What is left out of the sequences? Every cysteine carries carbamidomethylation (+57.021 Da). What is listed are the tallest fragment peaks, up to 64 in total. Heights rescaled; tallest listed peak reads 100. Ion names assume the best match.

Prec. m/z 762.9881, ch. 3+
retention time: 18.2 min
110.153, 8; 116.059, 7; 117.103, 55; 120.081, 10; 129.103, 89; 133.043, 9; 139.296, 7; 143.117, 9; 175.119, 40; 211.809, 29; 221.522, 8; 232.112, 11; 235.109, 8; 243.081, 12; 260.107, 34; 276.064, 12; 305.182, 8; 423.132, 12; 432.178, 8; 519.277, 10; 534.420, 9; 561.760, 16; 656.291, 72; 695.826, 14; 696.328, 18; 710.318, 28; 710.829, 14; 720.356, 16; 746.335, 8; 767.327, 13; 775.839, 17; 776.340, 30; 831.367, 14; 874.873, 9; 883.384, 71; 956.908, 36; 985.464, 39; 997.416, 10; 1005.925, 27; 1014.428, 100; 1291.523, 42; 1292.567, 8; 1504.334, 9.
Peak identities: 120.08 [immonium F], 133.04 [immonium C(cam)], 175.12 [y1], 232.11 [a2], 235.11 [int. FS], 260.11 [b2], 276.06 [int. CD], 423.13 [int. CDF], 561.76 [y10(2+)], 656.29 [y5], 695.83 [y13(2+)], 696.33 [y13(2+) iso1], 767.33 [y14-17(2+)], 775.84 [y14(2+)], 776.34 [y14(2+) iso1], 831.37 [y15-17(2+)], 874.87 [y16-17(2+)], 883.38 [y16(2+)], 956.91 [y17(2+)], 985.46 [y9], 1005.93 [y18-17(2+)], 1014.43 [y18(2+)]
Suggested sequence: VCDFSQCGPNHGSGKPSCHR
Match confidence: probable
Modified residues: only the fixed ones | Chemical formula: C91H139N33O31S3 | Theoretical neutral mass: 2285.9477 Da | Explained intensity: 61% | Bond coverage: 9 of 19 | Protein: Exosporium cysteine rich protein (CdeC, Q18AS2) | Species: Clostridioides difficile | Order not fixed by the main ion series: V1-C2, S5-Q6, G8-N10, G12-K15, P16-H19

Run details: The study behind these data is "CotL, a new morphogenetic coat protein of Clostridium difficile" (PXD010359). The sample comes from Clostridioides difficile 630. Sample conditions: strain: 630; material: spores; extract: total spore proteins, urea 8 M. Proteins were subjected to digestion with trypsin. MS/MS on Q Exactive HF, fragmentation by HCD.